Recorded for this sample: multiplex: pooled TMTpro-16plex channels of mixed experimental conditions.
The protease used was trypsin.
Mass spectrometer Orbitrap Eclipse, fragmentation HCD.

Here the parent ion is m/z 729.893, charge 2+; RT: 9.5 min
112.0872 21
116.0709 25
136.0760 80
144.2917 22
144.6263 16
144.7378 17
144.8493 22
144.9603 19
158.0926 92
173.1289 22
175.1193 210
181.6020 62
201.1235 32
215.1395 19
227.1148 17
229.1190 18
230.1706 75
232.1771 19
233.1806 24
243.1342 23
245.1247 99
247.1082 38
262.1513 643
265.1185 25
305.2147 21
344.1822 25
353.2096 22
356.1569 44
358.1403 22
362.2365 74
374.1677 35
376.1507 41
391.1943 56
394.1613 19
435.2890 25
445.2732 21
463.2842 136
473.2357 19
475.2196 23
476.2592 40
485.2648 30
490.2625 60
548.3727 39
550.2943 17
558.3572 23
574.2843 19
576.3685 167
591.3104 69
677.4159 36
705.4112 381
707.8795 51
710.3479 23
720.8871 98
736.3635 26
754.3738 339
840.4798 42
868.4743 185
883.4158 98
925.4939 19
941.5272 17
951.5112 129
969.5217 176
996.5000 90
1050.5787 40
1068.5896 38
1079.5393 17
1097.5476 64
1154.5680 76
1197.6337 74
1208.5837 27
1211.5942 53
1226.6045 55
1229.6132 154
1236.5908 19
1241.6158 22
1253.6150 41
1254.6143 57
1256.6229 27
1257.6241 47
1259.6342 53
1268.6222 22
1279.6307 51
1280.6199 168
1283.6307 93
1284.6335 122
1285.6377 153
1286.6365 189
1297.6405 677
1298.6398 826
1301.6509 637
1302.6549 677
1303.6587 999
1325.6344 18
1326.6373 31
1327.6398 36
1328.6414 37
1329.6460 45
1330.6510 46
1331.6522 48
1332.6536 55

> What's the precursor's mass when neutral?
1457.771 Da, calculated as (m/z − 1.00728) × 2.

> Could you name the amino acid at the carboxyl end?
Arginine (R)

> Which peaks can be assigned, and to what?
{"175.1193": "y1 +R", "262.1513": "y2 +S", "391.1943": "y3 +E", "490.2625": "y4 +V", "591.3104": "y5 +T", "754.3738": "y6 +Y", "883.4158": "y7 +E", "996.5000": "y8 +I", "1097.5476": "y9 +T", "362.2365": "b1 +(+304.21)-G", "463.2842": "b2 +T", "576.3685": "b3 +I", "705.4112": "b4 +E", "868.4743": "b5 +Y", "969.5217": "b6 +T", "1068.5896": "b7 +V", "1197.6337": "b8 +E", "158.0926": "y1-NH3", "245.1247": "y2-NH3", "374.1677": "y3-NH3", "473.2357": "y4-NH3", "574.2843": "y5-NH3", "736.3635": "y6-H2O", "1079.5393": "y9-H2O", "445.2732": "b2-H2O", "558.3572": "b3-H2O", "951.5112": "b6-H2O", "1050.5787": "b7-H2O", "435.2890": "a2", "548.3727": "a3", "677.4159": "a4", "840.4798": "a5", "941.5272": "a6", "720.8871": "parent-H2O++", "344.1822": "internal-TIE", "376.1507": "internal-EYT-H2O", "394.1613": "internal-EYT", "112.0872": "R-NH3 immonium", "136.0760": "Y immonium", "305.2147": "intact tag"}

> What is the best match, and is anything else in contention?
#1 (+304.21)-GTIEYTVESR: firm

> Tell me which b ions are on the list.
b1, b2, b3, b4, b5, b6, b7 and b8.